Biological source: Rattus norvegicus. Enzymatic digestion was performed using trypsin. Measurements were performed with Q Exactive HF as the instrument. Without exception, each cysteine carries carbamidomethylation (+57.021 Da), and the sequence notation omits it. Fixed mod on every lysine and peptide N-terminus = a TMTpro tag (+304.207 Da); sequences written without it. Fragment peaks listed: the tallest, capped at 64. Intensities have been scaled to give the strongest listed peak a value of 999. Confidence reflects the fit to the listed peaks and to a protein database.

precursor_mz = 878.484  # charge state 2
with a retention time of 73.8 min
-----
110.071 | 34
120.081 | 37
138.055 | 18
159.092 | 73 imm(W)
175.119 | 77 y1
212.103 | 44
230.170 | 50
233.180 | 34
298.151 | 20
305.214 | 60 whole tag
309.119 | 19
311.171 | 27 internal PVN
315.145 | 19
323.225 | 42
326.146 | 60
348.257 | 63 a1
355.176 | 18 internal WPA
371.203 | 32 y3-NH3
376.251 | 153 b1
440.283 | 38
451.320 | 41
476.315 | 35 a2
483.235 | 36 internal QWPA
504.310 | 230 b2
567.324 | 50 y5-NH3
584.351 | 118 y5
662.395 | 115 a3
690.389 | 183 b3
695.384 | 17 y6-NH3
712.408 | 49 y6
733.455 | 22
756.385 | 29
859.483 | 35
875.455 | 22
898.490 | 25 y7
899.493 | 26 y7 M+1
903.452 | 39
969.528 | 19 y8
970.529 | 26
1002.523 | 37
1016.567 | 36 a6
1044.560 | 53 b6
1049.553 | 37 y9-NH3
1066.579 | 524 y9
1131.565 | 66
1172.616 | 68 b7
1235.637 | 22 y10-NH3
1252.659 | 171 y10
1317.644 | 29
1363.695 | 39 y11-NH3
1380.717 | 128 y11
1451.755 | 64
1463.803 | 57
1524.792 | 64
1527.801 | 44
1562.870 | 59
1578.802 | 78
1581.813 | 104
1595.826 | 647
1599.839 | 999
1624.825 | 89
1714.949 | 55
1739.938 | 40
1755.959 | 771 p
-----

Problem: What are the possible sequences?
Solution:
  AQWPAWQPVNVR, 99%

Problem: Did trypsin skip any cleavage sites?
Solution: Missed sites: 0.

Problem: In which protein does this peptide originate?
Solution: Spondin-1 (rCG_39552, A6I893), residues 246 to 257; the same sequence is also encoded elsewhere (other genes: 1).

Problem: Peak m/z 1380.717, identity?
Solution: m/z 1380.717 = y11; the last 11 residues (QWPAWQPVNVR), charge 1+.

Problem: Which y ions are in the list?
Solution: y1, y5, y6, y7, y8, y9, y10 and y11.